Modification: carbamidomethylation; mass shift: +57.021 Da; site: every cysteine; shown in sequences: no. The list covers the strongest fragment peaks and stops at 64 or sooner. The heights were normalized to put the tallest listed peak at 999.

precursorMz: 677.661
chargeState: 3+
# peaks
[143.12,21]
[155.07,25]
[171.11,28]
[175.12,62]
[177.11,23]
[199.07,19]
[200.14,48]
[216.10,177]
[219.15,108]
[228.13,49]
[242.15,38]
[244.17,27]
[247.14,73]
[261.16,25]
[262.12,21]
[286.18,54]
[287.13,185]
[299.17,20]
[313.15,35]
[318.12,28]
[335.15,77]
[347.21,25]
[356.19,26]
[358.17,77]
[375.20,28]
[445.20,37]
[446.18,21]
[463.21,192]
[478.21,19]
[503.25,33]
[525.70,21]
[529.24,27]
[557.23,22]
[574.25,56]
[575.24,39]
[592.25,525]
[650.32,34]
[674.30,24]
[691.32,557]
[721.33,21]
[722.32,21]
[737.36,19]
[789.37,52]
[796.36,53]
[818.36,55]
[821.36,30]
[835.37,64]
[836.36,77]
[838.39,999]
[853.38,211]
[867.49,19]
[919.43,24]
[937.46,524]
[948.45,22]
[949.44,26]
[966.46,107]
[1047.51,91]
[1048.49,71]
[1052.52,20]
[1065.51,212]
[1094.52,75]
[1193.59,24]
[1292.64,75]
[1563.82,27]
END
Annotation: 175.12 y1, 335.15 y2, 463.21 y3, 592.25 y4, 691.32 y5, 838.39 y6, 937.46 y7, 1065.51 y8, 1292.64 y11, 216.10 b2, 287.13 b3, 358.17 b4, 445.20 b5, 796.36 b8, 853.38 b9, 966.46 b10, 1094.52 b11, 1193.59 b12, 318.12 y2-NH3, 446.18 y3-NH3, 674.30 y5-NH3, 821.36 y6-NH3, 1047.51 y8-H2O, 1048.49 y8-NH3, 199.07 b2-NH3, 575.24 b6-NH3, 721.33 b7-H2O, 722.32 b7-NH3, 835.37 b9-H2O, 836.36 b9-NH3, 948.45 b10-H2O, 949.44 b10-NH3, 143.12 GL-CO internal, 171.11 GL internal, 200.14 QV-CO internal, 219.15 VF-CO internal, 228.13 QV internal, 242.15 LQ internal, 247.14 VF internal, 262.12 FGG internal, 299.17 GLQ internal, 356.19 GGLQ internal, 375.20 QVF internal
Call: TNAASFFGGLQVFVEQCR
Estimated confidence: near certain
Not ruled out: none in contention
Mods: only the fixed ones
Molecular formula: C90H135N25O27S
Calculated mass: 2029.9680 Da
Explained intensity: 89%
Bond coverage: 15 of 17

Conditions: Species: Arabidopsis thaliana. Experimental condition: strain: Col-0; material: root; treatment: biotin 150 µM, 1 h; extract: streptavidin pull-down of biotinylated proteins. Peptides were generated by digestion with trypsin. Spectrometer: Q Exactive HF. These are deconvoluted peaks, so an ion of higher charge, the precursor included, can appear at its 1+ m/z.